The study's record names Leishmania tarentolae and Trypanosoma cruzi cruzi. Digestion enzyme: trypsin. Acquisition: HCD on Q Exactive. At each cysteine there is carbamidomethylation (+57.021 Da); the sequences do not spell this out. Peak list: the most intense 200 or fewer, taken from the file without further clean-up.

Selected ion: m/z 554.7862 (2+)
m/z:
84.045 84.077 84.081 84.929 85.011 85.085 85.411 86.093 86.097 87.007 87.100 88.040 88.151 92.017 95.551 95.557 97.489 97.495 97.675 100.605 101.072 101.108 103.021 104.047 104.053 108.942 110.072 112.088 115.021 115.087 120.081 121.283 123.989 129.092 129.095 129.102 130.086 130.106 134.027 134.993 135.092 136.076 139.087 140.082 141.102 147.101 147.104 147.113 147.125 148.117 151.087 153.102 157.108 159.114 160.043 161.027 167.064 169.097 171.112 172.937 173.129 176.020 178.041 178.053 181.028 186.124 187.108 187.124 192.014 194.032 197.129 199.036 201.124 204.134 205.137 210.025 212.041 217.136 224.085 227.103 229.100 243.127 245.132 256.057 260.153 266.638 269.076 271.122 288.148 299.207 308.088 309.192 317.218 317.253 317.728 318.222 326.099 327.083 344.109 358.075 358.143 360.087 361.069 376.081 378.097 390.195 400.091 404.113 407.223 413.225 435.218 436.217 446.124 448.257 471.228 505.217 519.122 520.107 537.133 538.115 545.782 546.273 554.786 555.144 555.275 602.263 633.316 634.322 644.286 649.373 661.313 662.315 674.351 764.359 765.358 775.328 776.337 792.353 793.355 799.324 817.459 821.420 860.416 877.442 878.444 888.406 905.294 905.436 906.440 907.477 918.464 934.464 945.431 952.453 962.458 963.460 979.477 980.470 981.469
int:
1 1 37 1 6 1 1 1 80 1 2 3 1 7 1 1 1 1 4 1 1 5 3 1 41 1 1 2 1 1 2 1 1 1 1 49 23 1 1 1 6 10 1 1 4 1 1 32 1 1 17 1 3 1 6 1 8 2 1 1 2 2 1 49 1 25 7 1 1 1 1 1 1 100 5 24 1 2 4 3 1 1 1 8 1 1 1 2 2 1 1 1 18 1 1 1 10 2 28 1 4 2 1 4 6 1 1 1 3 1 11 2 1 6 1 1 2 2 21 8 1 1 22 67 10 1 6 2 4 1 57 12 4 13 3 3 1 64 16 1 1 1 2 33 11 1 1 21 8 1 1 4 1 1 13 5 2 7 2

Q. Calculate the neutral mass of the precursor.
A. Computed: 1107.558 Da. Method: (m/z − 1.00728) × 2.

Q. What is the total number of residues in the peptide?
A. A total of 9 residues.

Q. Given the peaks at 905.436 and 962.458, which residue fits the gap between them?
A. Taking the difference yields 57.022, in agreement with glycine (G), residue mass 57.021.

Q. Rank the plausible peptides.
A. RMFPEMIGK - confident, 99%

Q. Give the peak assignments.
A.
  147.113 y1 +K
  204.134 y2 +G
  317.218 y3 +I
  448.257 y4 +M
  674.351 y6 +PE
  821.420 y7 +F
  288.148 b2 +RM
  435.218 b3 +F
  266.638 b4++ +P
  661.313 b5 +E
  792.353 b6 +M
  905.436 b7 +I
  962.458 b8 +G
  129.102 y1-H2O
  130.086 y1-NH3
  186.124 y2-H2O
  187.108 y2-NH3
  299.207 y3-H2O
  271.122 b2-NH3
  644.286 b5-NH3
  775.328 b6-NH3
  888.406 b7-NH3
  945.431 b8-NH3
  260.153 a2
  407.223 a3
  633.316 a5
  764.359 a6
  877.442 a7
  934.464 a8
  545.782 precursor-H2O++
  546.273 precursor-NH3++
  554.786 precursor++
  171.112 int IG
  217.136 int MI-CO
  227.103 int PE
  245.132 int MI
  358.143 int PEM
  471.228 int PEMI
  84.045 Imm-E-H2O
  84.081 Imm-K-NH3
  86.097 Imm-L/I
  101.108 Imm-K
  104.053 Imm-M
  112.088 Imm-R-NH3
  120.081 Imm-F
  85.085 Imm-K-NH3 isotope
  87.100 Imm-L/I isotope
  130.106 y1-H2O isotope
  148.117 y1 isotope
  205.137 y2 isotope
  318.222 y3 isotope
  436.217 b3 isotope
  634.322 a5 isotope
  662.315 b5 isotope
  765.358 a6 isotope
  776.337 b6-NH3 isotope
  793.355 b6 isotope
  878.444 a7 isotope
  906.440 b7 isotope
  963.460 b8 isotope

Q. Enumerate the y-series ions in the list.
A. y1, y2, y3, y4, y6 and y7.

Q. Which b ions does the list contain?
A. b2, b3, b4, b5, b6, b7 and b8.

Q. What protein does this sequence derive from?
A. Chromosome passenger complex (CPC) protein INCENP N terminal (LtaPh_3539500, A0A640KUY9, Leishmania tarentolae), residues 407 to 415 (other genes whose proteins hold it: 2).

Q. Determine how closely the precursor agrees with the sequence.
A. Taking 554.7857 as the calculated m/z, the error equals +0.8 ppm.